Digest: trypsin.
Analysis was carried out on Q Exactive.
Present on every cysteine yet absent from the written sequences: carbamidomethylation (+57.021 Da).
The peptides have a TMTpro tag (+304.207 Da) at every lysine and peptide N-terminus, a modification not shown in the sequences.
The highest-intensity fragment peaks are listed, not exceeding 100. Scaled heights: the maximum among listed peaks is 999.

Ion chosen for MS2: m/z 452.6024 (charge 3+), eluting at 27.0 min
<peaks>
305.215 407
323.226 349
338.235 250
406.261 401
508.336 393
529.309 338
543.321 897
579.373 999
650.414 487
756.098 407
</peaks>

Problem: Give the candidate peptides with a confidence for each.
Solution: THYAAGK - 99%

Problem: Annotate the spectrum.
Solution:
- 579.373: y3
- 543.321: b2
- 650.414: y4
- 305.215: whole tag
- 406.261: b1
- 508.336: y2

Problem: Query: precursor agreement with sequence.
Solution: Theoretical m/z 452.6024; mass error 0.0 ppm.

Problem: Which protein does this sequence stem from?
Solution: Dehydrogenase/reductase SDR family member 9 (DHRS9, Q9BPW9), residues 279 to 285.

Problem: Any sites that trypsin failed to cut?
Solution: No, none.

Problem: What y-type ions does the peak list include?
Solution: y2, y3 and y4.